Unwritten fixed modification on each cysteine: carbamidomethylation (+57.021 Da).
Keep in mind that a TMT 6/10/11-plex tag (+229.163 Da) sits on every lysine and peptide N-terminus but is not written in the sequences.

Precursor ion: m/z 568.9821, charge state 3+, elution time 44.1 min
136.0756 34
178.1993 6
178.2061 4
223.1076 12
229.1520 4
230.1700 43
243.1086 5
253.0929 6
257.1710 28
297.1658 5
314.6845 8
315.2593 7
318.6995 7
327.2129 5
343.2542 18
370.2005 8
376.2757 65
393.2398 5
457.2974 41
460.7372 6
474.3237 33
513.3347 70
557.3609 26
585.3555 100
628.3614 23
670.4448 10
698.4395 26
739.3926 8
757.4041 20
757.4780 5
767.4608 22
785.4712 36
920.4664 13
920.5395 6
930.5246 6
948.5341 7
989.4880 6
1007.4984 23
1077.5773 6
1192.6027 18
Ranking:
* LNQISYEDHK - 0.99
Mods: only the fixed ones
Calculated monoisotopic mass: 1703.9248 Da
Explained intensity: 89%
Peaks accounted for:
376.2757,y1
513.3347,y2
257.1710,y2++
628.3614,y3
314.6845,y3++
757.4041,y4
920.4664,y5
460.7372,y5++
1007.4984,y6
343.2542,b1
457.2974,b2
585.3555,b3
698.4395,b4
785.4712,b5
948.5341,b6
1077.5773,b7
1192.6027,b8
739.3926,y4-H2O
370.2005,y4-H2O++
989.4880,y6-H2O
767.4608,b5-H2O
930.5246,b6-H2O
315.2593,a1
557.3609,a3
670.4448,a4
757.4780,a5
920.5395,a6
243.1086,NQ internal
253.0929,DH internal
136.0756,imm. Y
230.1700,intact tag

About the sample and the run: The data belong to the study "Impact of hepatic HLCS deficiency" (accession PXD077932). The specimen is from Mus musculus. Experimental condition: run type: fraction series; material: liver; genotype: Hlcs floxed; time: 24 h fasted; tmt mix: eGFP-injected control and iCre-injected Hlcs liver knockout; fraction: 3. Digestion enzyme: trypsin. MS/MS on Orbitrap Fusion Lumos, fragmentation by HCD.